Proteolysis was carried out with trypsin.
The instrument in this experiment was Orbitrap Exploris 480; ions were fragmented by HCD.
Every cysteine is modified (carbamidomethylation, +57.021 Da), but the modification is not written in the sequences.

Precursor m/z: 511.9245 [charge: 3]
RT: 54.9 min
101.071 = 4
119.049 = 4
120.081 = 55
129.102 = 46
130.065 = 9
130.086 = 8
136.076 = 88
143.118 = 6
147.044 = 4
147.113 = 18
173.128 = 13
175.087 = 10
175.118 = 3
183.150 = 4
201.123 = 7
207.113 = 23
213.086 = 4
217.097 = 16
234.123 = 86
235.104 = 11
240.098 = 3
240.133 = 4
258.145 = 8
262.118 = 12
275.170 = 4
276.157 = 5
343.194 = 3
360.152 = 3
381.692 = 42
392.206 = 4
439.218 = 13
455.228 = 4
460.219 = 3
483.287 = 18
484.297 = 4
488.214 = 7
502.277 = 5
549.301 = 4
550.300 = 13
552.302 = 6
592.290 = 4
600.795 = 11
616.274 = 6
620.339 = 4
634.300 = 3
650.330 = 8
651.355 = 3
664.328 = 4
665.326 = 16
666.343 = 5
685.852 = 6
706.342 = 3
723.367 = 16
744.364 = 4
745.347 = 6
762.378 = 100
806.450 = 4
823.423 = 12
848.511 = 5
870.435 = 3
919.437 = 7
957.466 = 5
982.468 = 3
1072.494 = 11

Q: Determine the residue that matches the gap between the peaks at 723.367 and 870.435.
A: The spacing comes out at 147.068. That corresponds to phenylalanine (F), residue mass 147.068.

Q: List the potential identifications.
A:
1) YAVKDSFGNIYEK, very strong

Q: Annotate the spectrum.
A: 120.081 [immonium F] | 129.102 [y1-H2O+] | 130.086 [y1-NH3+] | 136.076 [immonium Y] | 147.113 [y1+] | 207.113 [a2+] | 217.097 [b2-H2O+] | 235.104 [b2+] | 258.145 [y2-H2O+] | 276.157 [y2+] | 439.218 [y3+] | 552.302 [y4+] | 592.290 [y10-NH3++] | 600.795 [y10++] | 650.330 [y11++] | 664.328 [b6+] | 666.343 [y5+] | 685.852 [y12++] | 706.342 [y6-NH3+] | 723.367 [y6+] | 870.435 [y7+] | 957.466 [y8+] | 982.468 [b9+] | 1072.494 [y9+]